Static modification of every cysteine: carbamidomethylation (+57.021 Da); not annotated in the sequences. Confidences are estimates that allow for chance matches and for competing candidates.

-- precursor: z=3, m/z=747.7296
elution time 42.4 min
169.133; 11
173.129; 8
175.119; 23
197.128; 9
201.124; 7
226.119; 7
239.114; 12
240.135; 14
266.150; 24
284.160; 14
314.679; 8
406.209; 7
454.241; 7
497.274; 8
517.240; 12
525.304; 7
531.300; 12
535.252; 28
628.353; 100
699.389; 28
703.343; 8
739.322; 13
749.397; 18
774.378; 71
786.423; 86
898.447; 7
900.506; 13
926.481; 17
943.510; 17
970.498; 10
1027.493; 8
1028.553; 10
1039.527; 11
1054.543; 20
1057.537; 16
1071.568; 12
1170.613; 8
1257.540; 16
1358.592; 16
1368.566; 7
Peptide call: GGYKEPAAPVSIQR[+0.9840]SAPGGGGKR (confidence 99%)
Mods: citrullination on R14 | Elemental formula: C96H157N31O31 | Theoretical neutral mass: 2240.1662 Da | Mass error: +0.4 ppm | Matched intensity: 83% | Bond coverage: 13 of 22
Interpreted peaks:
  169.13 int(PV-CO)
  173.13 int(SI-CO)
  175.12 y1
  197.13 int(PV)
  201.12 int(SI)
  226.12 int(APG)
  240.14 int(PAA)
  266.15 y6^2+
  284.16 int(PVS)
  314.68 y7^2+
  406.21 b4
  454.24 int(PGGGGK)
  517.24 b5-H2O
  525.30 int(PVSIQ)
  531.30 y6
  535.25 b5
  628.35 y7
  699.39 y8
  703.34 b7
  774.38 b8
  786.42 y9
  926.48 y10-NH3
  943.51 y10
  970.50 b10
  1039.53 b11-H2O
  1054.54 y11-NH3
  1057.54 b11
  1071.57 y11
  1170.61 b12

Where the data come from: This one is from Homo sapiens. Experimental condition: material: colon mucosa biopsy; clinical group: rheumatoid arthritis, gastrointestinal healthy; method: label-free LC-MS/MS, Q Exactive Plus, positive DDA. Fragmentation = HCD.